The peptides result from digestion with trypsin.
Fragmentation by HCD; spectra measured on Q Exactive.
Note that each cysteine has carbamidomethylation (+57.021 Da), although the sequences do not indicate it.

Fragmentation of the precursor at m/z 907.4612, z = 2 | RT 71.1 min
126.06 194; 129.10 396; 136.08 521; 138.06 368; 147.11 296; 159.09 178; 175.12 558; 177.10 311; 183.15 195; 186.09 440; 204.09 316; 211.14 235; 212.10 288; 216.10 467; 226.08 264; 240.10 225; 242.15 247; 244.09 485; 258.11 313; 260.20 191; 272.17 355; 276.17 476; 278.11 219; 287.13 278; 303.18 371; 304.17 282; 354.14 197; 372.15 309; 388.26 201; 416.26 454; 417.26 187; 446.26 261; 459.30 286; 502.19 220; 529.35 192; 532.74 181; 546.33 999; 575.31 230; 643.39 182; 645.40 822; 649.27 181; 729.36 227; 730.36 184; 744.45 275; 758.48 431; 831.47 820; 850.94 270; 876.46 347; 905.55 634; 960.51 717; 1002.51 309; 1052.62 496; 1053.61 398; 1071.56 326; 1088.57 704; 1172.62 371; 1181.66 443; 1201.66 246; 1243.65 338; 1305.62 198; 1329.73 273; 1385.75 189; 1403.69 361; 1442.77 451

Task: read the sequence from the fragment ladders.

The precursor sits at m/z 907.4612 with charge 2+, so the neutral mass is 1812.908 Da.

Beginning at water plus a proton (19.018), read the y ions from the C-terminus:
y1 147.11: +128.09 = K
y2 260.20: +113.09 = L/I
y3 388.26: +128.06 = Q
y4 459.30: +71.04 = A
y5 546.33: +87.03 = S
y6 645.40: +99.07 = V
y7 758.48: +113.08 = L/I
y8 905.55: +147.07 = F
y9 1052.62: +147.07 = F
y10 1181.66: +129.04 = E
y12 1385.75: +204.09 = perhaps F + G (order unknown)
y13 1442.77: +57.02 = G
Gap from the last y ion to MH+: 371.15 = residues not identified by this step

b series from the N-terminal end, starting value H+ (1.007):
b2 244.09: +243.08 = perhaps D + Q, or E + N, or G + W (order unknown)
b3 372.15: +128.06 = Q

Result: (243.08 Da)QG(204.09 Da)EFFLVSAQLK, incomplete where a mass is shown. I and L are not distinguished.

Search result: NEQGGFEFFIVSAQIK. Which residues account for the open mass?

243.08: NE, 243.086 by calculation
204.09: GF, 204.090 by calculation
The peptide's calculated mass is 1812.905 Da.

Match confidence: 0.99
Assigned peaks: y1+ = 147.11 | y2+ = 260.20 | y3+ = 388.26 | y4+ = 459.30 | y5+ = 546.33 | y6+ = 645.40 | y7+ = 758.48 | y8+ = 905.55 | y9+ = 1052.62 | y10+ = 1181.66 | y12+ = 1385.75 | y13+ = 1442.77 | b2+ = 244.09 | b3+ = 372.15 | y1-H2O+ = 129.10 | b2-H2O+ = 226.08 | b3-H2O+ = 354.14 | a2+ = 216.10 | internal SAQ = 287.13